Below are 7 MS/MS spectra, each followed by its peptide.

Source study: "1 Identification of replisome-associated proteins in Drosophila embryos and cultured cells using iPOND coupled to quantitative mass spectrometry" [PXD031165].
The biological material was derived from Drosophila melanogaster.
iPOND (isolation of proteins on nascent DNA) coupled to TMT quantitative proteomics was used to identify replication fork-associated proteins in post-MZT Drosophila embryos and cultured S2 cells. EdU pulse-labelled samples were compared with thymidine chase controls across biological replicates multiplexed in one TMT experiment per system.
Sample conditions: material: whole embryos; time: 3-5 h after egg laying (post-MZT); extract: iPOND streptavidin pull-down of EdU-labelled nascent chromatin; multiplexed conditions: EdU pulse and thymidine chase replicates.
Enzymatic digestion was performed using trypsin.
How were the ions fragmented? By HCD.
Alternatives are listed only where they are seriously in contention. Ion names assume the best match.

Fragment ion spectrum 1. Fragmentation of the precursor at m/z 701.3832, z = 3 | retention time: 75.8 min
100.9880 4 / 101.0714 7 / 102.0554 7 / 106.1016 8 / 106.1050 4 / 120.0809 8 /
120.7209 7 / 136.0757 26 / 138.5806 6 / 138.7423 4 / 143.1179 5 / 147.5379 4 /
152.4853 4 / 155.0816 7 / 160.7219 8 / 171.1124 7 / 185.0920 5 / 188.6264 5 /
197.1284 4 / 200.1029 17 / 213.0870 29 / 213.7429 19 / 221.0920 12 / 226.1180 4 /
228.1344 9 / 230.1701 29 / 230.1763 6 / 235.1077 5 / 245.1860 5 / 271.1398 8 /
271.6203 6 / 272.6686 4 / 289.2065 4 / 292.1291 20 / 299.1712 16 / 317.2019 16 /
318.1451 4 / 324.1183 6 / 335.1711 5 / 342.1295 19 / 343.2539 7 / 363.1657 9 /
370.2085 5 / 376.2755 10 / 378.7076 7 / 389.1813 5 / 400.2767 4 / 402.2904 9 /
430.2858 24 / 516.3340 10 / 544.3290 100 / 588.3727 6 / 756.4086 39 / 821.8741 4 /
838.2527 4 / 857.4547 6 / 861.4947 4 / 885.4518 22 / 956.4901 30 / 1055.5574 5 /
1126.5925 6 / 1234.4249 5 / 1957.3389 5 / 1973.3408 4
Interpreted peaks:
245.1860  y2
317.2019  b1
430.2858  b2
544.3290  b3
756.4086  b5
885.4518  b6
956.4901  b7
1055.5574  b8
1126.5925  b9
289.2065  a1
402.2904  a2
516.3340  a3
857.4547  a6
143.1179  internal AV-CO
171.1124  internal AV
185.0920  internal PD-CO
200.1029  internal QA
213.0870  internal PD
221.0920  internal YG
228.1344  internal IN
235.1077  internal AY
271.1398  internal QAA
292.1291  internal AYG
299.1712  internal AVQ
324.1183  internal PDE-H2O
342.1295  internal PDE
363.1657  internal AYGA
370.2085  internal AAVQ
101.0714  Imm-Q
102.0554  Imm-E
136.0757  Imm-Y
230.1701  whole tag
Peptide call: [+229.1629]-SINPDEAVAYGAAVQAAIL
Confidence: 99%

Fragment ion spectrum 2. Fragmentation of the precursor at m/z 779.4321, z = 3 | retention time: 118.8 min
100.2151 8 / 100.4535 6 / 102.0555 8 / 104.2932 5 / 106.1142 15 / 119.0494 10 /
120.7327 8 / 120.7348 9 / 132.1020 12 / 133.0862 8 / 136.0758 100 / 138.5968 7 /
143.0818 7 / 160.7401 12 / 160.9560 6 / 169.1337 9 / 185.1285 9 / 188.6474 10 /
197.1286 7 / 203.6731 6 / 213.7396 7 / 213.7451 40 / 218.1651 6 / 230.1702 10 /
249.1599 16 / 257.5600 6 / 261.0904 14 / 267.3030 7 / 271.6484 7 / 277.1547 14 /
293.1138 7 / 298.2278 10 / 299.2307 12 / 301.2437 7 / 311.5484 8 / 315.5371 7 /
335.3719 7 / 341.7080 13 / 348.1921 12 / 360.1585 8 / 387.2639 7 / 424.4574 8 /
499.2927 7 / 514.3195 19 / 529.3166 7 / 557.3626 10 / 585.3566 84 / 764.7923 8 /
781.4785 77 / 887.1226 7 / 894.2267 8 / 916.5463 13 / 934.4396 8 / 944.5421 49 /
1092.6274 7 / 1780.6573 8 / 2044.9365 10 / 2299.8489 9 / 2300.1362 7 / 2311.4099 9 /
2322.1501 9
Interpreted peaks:
132.1020  y1
514.3195  b4
585.3566  b5
781.4785  b7
944.5421  b8
301.2437  a1
557.3626  a5
916.5463  a8
143.0818  internal AA
169.1337  internal PV-CO
185.1285  internal LA
197.1286  internal PV
249.1599  internal YL-CO
261.0904  internal ME
277.1547  internal YL
293.1138  internal EY
348.1921  internal YLA
360.1585  internal VME
102.0555  Imm-E
136.0758  Imm-Y
230.1702  whole tag
Peptide call: [+229.1629]-VGAGAPVYLAAVMEYLAAEVL
Confidence: 90%

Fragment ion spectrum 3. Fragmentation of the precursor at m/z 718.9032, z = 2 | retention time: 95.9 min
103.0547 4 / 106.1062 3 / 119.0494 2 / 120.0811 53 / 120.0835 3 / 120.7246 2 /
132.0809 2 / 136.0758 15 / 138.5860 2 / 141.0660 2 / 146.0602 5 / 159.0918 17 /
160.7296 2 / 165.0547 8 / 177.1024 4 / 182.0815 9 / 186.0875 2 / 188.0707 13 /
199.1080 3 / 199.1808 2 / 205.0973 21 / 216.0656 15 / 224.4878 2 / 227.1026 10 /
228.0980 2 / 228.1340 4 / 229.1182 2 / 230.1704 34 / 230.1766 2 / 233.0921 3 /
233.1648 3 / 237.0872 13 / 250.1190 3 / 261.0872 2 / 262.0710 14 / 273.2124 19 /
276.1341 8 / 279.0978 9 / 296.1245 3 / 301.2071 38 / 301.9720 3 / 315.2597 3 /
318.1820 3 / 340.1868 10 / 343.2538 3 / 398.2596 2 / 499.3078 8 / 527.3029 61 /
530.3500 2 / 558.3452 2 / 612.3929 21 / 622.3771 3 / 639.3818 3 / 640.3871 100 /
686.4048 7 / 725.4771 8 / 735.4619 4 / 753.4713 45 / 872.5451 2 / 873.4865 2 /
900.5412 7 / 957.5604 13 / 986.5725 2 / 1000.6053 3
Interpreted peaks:
182.0815  y1
296.1245  y2
301.2071  b1
398.2596  b2
527.3029  b3
640.3871  b4
753.4713  b5
900.5412  b6
957.5604  b7
279.0978  y2-NH3
622.3771  b4-H2O
735.4619  b5-H2O
273.2124  a1
499.3078  a3
612.3929  a4
725.4771  a5
872.5451  a6
177.1024  internal FG-CO
199.1080  internal PE-CO
205.0973  internal FG
227.1026  internal PE
228.1340  internal IN
276.1341  internal FGA
318.1820  internal IFG
340.1868  internal PEL
120.0811  Imm-F
136.0758  Imm-Y
230.1704  whole tag
Peptide call: [+229.1629]-APELIFGAINY
Confidence: 99%

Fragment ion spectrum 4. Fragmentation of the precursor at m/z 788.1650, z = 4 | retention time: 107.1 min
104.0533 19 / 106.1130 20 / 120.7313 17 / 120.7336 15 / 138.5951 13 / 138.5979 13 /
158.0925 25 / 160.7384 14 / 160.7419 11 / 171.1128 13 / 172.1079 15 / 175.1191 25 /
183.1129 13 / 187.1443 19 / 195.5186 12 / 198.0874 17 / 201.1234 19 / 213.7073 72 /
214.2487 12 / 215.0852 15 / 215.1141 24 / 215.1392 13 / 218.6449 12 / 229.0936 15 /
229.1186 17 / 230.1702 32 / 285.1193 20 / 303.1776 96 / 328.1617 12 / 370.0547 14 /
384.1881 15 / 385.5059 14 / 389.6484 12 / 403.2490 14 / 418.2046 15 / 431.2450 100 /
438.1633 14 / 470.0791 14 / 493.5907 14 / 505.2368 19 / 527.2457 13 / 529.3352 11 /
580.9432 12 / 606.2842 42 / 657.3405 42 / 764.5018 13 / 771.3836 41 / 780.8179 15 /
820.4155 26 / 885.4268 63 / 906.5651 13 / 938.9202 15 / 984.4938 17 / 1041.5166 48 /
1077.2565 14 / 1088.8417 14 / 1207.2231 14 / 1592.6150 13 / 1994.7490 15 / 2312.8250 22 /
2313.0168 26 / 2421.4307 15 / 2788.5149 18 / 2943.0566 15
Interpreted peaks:
175.1191  y1
303.1776  y3
418.2046  y4
505.2368  y5
606.2842  y6
820.4155  y8
431.2450  b2
657.3405  b4
771.3836  b5
885.4268  b6
984.4938  b7
1041.5166  b8
158.0925  y1-NH3
215.1141  y2-NH3
403.2490  a2
171.1128  internal GL
183.1129  internal LS-H2O
187.1443  internal TL-CO
201.1234  internal LS
215.1392  internal TL
229.0936  internal NN
229.1186  internal VE
328.1617  internal NNV
104.0533  Imm-M
230.1702  whole tag
Peptide call: [+229.1629]-SNPENNVGLM[+15.9949]TLSNTVEVLATLTSDAGR at M+1
Confidence: 85%
Other candidates: [+229.1629]-SNPENNVGLM[+15.9949]TLSN[+0.9840]TVEVLATLTSDAGR [5%]

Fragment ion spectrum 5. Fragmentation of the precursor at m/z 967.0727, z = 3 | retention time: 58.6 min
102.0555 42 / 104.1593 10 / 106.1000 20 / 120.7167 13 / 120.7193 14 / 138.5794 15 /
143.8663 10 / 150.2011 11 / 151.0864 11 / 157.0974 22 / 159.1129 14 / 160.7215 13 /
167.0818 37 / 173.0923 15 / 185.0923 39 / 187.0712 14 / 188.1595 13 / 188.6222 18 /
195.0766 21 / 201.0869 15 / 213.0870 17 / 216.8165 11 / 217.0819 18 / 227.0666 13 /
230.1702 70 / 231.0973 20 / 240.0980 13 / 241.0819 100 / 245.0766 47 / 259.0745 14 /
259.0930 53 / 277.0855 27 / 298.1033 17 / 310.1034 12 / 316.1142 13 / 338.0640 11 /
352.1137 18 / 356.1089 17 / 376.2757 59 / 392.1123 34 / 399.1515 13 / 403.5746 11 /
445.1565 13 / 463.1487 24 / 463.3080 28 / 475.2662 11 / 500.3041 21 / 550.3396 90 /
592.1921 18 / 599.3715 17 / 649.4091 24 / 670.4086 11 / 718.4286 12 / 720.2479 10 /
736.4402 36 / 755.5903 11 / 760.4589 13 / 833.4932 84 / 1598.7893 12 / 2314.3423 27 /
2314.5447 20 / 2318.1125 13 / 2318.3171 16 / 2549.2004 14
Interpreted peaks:
376.2757  y1
463.3080  y2
550.3396  y3
649.4091  y4
736.4402  y5
833.4932  y6
277.0855  b2
392.1123  b3
463.1487  b4
592.1921  b5
720.2479  b6
718.4286  y5-H2O
213.0870  b2-CH4SO
259.0745  b2-H2O
399.1515  b4-CH4SO
298.1033  internal EDA-H2O
316.1142  internal EDA
445.1565  internal EDAE
102.0555  Imm-E
230.1702  whole tag
Peptide call: M[+15.9949]EDAEQADEEDEEEEEAAPSVSSK[+229.1629]
Confidence: 90%

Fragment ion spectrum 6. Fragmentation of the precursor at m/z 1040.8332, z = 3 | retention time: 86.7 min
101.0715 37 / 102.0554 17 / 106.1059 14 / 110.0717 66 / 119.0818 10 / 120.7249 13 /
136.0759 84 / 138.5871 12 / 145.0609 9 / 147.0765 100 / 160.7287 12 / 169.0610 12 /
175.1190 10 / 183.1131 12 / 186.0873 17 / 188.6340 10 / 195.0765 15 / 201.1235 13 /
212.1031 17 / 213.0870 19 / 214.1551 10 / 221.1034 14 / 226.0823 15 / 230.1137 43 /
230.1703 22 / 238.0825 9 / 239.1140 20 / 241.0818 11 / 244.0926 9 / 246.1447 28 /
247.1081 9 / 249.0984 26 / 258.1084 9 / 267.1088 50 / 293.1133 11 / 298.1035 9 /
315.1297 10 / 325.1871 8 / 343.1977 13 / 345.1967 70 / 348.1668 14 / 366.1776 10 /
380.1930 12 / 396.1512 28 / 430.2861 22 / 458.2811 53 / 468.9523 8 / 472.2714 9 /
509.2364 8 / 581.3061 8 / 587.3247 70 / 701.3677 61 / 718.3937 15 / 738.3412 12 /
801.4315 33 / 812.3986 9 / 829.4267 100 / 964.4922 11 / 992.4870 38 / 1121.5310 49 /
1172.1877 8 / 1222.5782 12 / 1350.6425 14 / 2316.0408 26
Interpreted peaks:
147.0765  y1
246.1447  y2
345.1967  b1
458.2811  b2
587.3247  b3
701.3677  b4
829.4267  b5
992.4870  b6
1121.5310  b7
1222.5782  b8
1350.6425  b9
812.3986  b5-NH3
430.2861  a2
801.4315  a5
964.4922  a6
145.0609  internal SG
186.0873  internal GQ
212.1031  internal TQ-H2O
226.0823  internal EN-H2O
230.1137  internal TQ
239.1140  internal EH-CO
244.0926  internal EN
249.0984  internal EH-H2O
258.1084  internal QE
267.1088  internal EH
293.1133  internal YE
315.1297  internal GQE
325.1871  internal TQI-H2O
343.1977  internal TQI
348.1668  internal HEV-H2O
366.1776  internal HEV
380.1930  internal IEH
396.1512  internal EHE
509.2364  internal IEHE
101.0715  Imm-Q
102.0554  Imm-E
110.0717  Imm-H
136.0759  Imm-Y
230.1703  whole tag
Peptide call: [+229.1629]-DIENQYETQITQIEHEVSSSGQEVQ
Confidence: 90%

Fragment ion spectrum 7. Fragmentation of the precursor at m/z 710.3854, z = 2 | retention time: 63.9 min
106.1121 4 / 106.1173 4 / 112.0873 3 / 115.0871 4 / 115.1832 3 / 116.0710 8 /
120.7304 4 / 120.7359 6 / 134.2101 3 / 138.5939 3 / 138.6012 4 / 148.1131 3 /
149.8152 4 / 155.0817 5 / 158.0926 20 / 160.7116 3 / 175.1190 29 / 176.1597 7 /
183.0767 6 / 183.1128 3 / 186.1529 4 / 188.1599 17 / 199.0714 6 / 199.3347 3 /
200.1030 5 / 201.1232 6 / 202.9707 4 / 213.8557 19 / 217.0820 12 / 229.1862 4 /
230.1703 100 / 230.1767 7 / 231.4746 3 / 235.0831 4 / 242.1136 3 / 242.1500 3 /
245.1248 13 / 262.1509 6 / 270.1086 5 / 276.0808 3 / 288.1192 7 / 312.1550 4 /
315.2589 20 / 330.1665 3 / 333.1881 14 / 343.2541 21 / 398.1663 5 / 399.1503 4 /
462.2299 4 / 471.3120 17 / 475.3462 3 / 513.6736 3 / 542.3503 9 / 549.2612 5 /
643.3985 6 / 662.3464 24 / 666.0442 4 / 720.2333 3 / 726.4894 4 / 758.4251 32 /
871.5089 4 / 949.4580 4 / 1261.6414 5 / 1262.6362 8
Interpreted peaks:
175.1190  y1
262.1509  y2
333.1881  y3
462.2299  y4
549.2612  y5
662.3464  y6
949.4580  y9
343.2541  b1
471.3120  b2
542.3503  b3
643.3985  b4
758.4251  b5
871.5089  b6
158.0926  y1-NH3
245.1248  y2-NH3
315.2589  a1
183.1128  internal LS-H2O
199.0714  internal TD-H2O
200.1030  internal QA
201.1232  internal LS
217.0820  internal TD
270.1086  internal ATD-H2O
288.1192  internal ATD
312.1550  internal TDL-H2O
330.1665  internal TDL
112.0873  Imm-R-NH3
230.1703  whole tag
Peptide call: [+229.1629]-IQATDLSEASR
Confidence: 99%